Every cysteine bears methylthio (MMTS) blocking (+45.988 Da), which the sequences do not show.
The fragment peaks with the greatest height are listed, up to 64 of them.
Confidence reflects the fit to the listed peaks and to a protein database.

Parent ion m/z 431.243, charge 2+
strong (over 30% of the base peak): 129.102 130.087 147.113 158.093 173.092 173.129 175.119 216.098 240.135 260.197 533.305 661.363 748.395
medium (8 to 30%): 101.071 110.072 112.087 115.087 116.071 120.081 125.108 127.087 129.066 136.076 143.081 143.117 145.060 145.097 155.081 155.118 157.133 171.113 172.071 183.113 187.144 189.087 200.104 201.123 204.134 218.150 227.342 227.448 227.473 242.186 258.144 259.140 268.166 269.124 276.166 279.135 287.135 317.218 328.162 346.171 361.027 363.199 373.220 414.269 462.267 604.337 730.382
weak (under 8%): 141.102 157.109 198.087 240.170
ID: LSGAAVSTR (0.99)
Molecular formula: C35H64N12O13; Monoisotopic mass: 860.4716 Da; Matched intensity: 46%; Backbone bonds with an ion: 8 of 8; Protein match: KH homology domain-containing protein 4 (KHDC4, Q7Z7F0); Location: 132-140; Order taken from the database: none
Ions assigned: Imm-R-NH3 = 112.087 | y1-H2O = 157.109 | y1-NH3 = 158.093 | a2 = 173.129 | y1 = 175.119 | b2-H2O = 183.113 | int SGA-H2O = 198.087 | int GAA = 200.104 | b2 = 201.123 | int SGA = 216.098 | b3-H2O = 240.135 | b3 = 258.144 | y2-NH3 = 259.140 | y2 = 276.166 | int SGAA = 287.135 | y3-NH3 = 346.171 | y3 = 363.199 | y4 = 462.267 | y5 = 533.305 | y6 = 604.337 | y7 = 661.363 | y8-H2O = 730.382 | y8 = 748.395

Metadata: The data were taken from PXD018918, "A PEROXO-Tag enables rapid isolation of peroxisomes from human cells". The sample was obtained from Homo sapiens. Sample conditions: strain: HEK293T; material: whole-cell lysate; extract: none (whole-cell digest); pool: Control-PEROXO and HA-PEROXO cells combined, high pH fractionated. Protease used: trypsin. Spectra were acquired on Q Exactive HF-X.